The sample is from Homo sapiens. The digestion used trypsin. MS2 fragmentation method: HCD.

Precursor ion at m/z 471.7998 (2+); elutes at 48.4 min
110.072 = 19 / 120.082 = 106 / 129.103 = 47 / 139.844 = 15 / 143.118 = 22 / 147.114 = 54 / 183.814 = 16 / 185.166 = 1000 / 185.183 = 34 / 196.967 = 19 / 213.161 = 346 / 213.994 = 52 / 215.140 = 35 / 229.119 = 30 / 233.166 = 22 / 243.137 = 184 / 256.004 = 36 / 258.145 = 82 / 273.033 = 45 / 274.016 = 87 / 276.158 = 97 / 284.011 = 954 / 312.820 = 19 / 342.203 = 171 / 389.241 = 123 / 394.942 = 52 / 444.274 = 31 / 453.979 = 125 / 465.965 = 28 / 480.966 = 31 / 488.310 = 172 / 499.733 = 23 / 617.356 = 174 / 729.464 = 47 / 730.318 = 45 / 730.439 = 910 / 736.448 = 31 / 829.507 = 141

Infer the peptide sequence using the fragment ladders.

The 2+ precursor ion, m/z 471.7998, has neutral mass 941.585 Da.

The y ions, taken from the C-terminus, build up from water plus a proton (19.018):
y1 147.114: +128.096 = K
y2 276.158: +129.044 = a gap consistent with E
y3 389.241: +113.083 = L/I
y4 488.310: +99.069 = V
y5 617.356: +129.046 = E
y6 730.439: +113.083 = L/I
y7 829.507: +99.068 = V
MH+ minus the last y ion: 113.09 = L/I

Sequence with mass gaps: LVLEVL[gap 129.044]K. Read L as L or I.

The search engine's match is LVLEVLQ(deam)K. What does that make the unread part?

Gap 129.044 -> Q(deam) (129.043)
Its calculated mass is 941.580 Da, and the precursor gives 941.585.

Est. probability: 99%
Peaks accounted for:
y(1)-18 129.103
y(1) 147.114
a(2) 185.166
b(2) 213.161
internal LE-28 215.140
internal EV 229.119
internal LE 243.137
y(2)-18 258.145
y(2) 276.158
internal VLE 342.203
y(3) 389.241
y(4) 488.310
y(5) 617.356
y(6) 730.439
y(7) 829.507